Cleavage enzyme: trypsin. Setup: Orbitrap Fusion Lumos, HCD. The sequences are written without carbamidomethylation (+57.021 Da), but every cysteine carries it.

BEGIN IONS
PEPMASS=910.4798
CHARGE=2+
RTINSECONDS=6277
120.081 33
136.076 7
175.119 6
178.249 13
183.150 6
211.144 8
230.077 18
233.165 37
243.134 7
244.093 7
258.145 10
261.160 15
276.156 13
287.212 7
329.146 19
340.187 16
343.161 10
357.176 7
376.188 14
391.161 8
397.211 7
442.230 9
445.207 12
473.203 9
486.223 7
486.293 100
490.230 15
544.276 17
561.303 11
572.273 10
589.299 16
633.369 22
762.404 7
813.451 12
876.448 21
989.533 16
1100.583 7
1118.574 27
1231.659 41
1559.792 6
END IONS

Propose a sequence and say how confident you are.
FLDNVIEINEFPLEK (0.99)

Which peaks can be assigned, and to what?
276.156 y2, 486.293 y4, 762.404 y6, 876.448 y7, 989.533 y8, 1118.574 y9, 1231.659 y10, 1559.792 y13, 261.160 b2, 376.188 b3, 490.230 b4, 589.299 b5, 258.145 y2-H2O, 473.203 b4-NH3, 572.273 b5-NH3, 233.165 a2, 561.303 a5, 183.150 int. PL-CO, 211.144 int. PL, 230.077 int. DN, 243.134 int. IE, 244.093 int. NE, 329.146 int. DNV, 340.187 int. PLE, 343.161 int. LDN, 357.176 int. EIN, 391.161 int. NEF, 442.230 int. LDNV, 486.223 int. EINE, 120.081 immonium F

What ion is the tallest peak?
The identity of the m/z 486.293 peak is y4: the last 4 residues (PLEK), charge 1+.

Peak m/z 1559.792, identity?
m/z 1559.792 is labelled y13, which refers to the last 13 residues (DNVIEINEFPLEK), charge 1+.